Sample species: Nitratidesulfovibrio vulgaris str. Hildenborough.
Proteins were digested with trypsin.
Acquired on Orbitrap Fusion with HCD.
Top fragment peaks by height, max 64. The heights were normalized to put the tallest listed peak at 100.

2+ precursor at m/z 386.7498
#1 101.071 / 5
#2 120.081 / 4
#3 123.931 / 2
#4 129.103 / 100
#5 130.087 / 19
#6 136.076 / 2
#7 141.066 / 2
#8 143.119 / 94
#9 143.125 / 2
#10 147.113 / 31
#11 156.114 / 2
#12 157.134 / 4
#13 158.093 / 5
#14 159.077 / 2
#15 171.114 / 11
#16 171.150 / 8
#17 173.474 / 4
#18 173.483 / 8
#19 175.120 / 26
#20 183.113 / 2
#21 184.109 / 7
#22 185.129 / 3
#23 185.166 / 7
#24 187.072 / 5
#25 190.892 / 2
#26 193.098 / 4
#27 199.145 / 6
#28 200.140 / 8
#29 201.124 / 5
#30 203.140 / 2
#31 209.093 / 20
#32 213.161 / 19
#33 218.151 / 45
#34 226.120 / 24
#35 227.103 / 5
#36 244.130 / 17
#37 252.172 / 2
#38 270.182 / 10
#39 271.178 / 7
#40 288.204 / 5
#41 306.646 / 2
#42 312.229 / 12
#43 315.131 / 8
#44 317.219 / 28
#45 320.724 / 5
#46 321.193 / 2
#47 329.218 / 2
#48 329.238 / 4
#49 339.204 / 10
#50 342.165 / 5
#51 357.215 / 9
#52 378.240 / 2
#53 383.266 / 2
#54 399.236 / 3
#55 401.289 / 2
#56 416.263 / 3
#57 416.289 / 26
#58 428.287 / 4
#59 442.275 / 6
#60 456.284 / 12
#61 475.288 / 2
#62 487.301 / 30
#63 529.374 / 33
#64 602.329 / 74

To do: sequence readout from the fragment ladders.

The precursor at m/z 386.7498, charge 2+, has a neutral mass of 771.485 Da.

y series read C-terminus first; origin at water plus a proton (19.018):
y1 147.113: +128.095 = K
y2 218.151: +71.038 = A
y3 317.219: +99.068 = V
y4 416.289: +99.070 = V
y5 529.374: +113.085 = L/I
Going from the last y ion to the whole peptide (MH+): 243.12 = a gap that may be D + K, or G + W, or R + S (this step gives no order)

Take a proton (1.007) as the start and read the b series from the N-terminus:
b2 244.130: +243.123 = a gap that may be D + K, or R + S (this step gives no order)
b3 357.215: +113.085 = L/I
b4 456.284: +99.069 = V
What is left from the last b ion to MH+ less water: 298.20 = a stretch of undetermined residues

From these steps alone: [243.123]LVVAK. Each L may be isoleucine.

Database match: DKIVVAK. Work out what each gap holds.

The gap of 243.123 is DK, calculated 243.122.
Total: 771.485 Da calculated, 771.485 Da from the precursor.

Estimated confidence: 0.99
Labelled peaks:
147.113	y1 +K
218.151	y2 +A
317.219	y3 +V
416.289	y4 +V
529.374	y5 +I
329.238	y6++ +K
244.130	b2 +DK
357.215	b3 +I
456.284	b4 +V
129.103	y1-H2O
130.087	y1-NH3
200.140	y2-H2O
201.124	y2-NH3
320.724	y6-NH3++
226.120	b2-H2O
227.103	b2-NH3
339.204	b3-H2O
329.218	a3
428.287	a4
378.240	parent-NH3++
270.182	int VVA
312.229	int IVV
383.266	int IVVA